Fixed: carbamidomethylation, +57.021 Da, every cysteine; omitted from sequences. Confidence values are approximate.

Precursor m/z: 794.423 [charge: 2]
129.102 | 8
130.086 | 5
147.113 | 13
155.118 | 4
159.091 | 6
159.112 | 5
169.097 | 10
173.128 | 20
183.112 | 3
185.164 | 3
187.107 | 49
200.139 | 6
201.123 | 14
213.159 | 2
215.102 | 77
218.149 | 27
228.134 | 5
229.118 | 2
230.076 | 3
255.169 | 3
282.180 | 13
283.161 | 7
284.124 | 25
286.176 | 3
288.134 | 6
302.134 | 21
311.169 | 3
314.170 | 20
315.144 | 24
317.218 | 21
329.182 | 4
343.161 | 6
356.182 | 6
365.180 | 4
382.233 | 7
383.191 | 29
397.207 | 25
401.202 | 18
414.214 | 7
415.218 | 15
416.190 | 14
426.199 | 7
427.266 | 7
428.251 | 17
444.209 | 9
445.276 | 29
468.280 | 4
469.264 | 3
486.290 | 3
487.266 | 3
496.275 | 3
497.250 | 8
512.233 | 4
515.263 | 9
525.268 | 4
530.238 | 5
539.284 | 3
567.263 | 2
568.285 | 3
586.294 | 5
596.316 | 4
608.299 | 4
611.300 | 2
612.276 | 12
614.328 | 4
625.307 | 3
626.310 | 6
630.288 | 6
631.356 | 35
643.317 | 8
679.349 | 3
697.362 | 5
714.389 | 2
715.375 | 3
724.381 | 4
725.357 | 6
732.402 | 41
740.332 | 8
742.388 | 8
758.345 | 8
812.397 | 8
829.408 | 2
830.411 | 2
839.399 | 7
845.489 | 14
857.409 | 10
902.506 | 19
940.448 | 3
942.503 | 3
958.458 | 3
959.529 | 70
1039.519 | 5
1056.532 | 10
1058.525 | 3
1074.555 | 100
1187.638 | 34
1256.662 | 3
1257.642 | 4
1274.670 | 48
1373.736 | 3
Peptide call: VDVSLDGGLTWQVAK [firm]
Mods: none
Formula: C71H114N18O23
Backbone bonds with an ion: 13 of 14
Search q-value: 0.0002
Measured neutral mass: 1586.831 Da
Residues whose order the peaks leave open: V1-D2
Peak annotations: y1 +K = 147.113, y2 +A = 218.149, y3 +V = 317.218, y4 +Q = 445.276, y5 +W = 631.356, y6 +T = 732.402, y7 +L = 845.489, y8 +G = 902.506, y9 +G = 959.529, y10 +D = 1074.555, y11 +L = 1187.638, y12 +S = 1274.670, y13 +V = 1373.736, b2 +VD = 215.102, b3 +V = 314.170, b4 +S = 401.202, y1-H2O = 129.102, y1-NH3 = 130.086, y2-H2O = 200.139, y2-NH3 = 201.123, y4-H2O = 427.266, y4-NH3 = 428.251, y5-NH3 = 614.328, y6-H2O = 714.389, y6-NH3 = 715.375, y9-NH3 = 942.503, y12-H2O = 1256.662, y12-NH3 = 1257.642, b4-H2O = 383.191, b5-H2O = 496.275, b6-H2O = 611.300, a2 = 187.107, a3 = 286.176, internal QV = 228.134, internal LD = 229.118, internal DGG = 230.076, internal DVS-H2O = 284.124, internal TW = 288.134, internal DVS = 302.134, internal WQ = 315.144, internal GGLT = 329.182, internal LDGG = 343.161, internal WQV = 414.214, internal DVSL = 415.218, internal TWQ = 416.190, internal TWQV = 515.263, imm. W = 159.091

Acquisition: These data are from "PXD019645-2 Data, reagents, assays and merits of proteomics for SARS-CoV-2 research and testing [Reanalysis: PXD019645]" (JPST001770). Proteins were digested with trypsin. Note that the instrument was Orbitrap Fusion Lumos.